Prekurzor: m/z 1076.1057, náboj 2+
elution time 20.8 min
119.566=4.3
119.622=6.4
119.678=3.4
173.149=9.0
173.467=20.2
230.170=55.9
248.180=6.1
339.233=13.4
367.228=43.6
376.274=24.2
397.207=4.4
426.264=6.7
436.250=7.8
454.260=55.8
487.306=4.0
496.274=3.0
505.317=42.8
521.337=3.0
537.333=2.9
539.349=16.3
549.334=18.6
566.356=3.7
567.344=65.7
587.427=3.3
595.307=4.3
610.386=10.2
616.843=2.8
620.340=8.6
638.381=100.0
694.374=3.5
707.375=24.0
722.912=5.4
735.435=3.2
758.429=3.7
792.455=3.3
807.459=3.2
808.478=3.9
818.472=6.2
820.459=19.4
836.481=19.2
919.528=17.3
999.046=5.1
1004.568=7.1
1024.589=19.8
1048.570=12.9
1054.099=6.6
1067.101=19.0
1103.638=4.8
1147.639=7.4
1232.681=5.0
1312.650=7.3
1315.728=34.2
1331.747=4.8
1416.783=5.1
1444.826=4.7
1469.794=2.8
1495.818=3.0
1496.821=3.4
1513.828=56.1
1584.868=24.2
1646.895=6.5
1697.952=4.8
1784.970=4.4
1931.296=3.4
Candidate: (tmt)-HSIAPTPAVEVLSDEK(tmt)
Estimated confidence: 99%
Error: -0.9 ppm | Bonds covered: 14 of 15 | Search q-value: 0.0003 | Measured neutral mass: 2150.197 Da | Residues the ladder does not order: P7-A8
Peak identities: 638.381 -> b4, 567.344 -> b3, 1513.828 -> y12, 230.170 -> intact tag, 454.260 -> b2, 367.228 -> b1, 505.317 -> y2, 1315.728 -> y10, 1584.868 -> y13, 376.274 -> y1, 707.375 -> y4, 820.459 -> y5, 836.481 -> b6, 1067.101 -> precursor-H2O++, 549.334 -> b3-H2O, 919.528 -> y6, 539.349 -> a3, 339.233 -> a1, 1048.570 -> y7, 610.386 -> a4, 620.340 -> y3, 436.250 -> b2-H2O, 1147.639 -> y8, 1004.568 -> b8, 426.264 -> a2, 1646.895 -> b14, 818.472 -> b6-H2O, 1416.783 -> y11, 1232.681 -> b10, 1103.638 -> b9, 1697.952 -> y14, 1331.747 -> b11, 1444.826 -> b12, 397.207 -> internal-PAVE, 1784.970 -> y15, 595.307 -> internal-PTPAVE, 487.306 -> y2-H2O, 1496.821 -> y12-H2O iso1, 735.435 -> b5, 1495.818 -> y12-H2O, 496.274 -> internal-PAVEV, 616.843 -> b10++

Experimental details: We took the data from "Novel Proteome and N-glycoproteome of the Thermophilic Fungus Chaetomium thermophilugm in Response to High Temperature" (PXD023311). In terms of species, the sample is from Thermochaetoides thermophila. Sample conditions: strain: CGMCC 3.17990; material: mycelium; medium: CCM medium; time: 3 days growth; temperature: 30, 50 and 55 °C mixed in one TMT set; fraction: 12. Protease: trypsin. Instrument = Q Exactive Plus; fragmentation = HCD.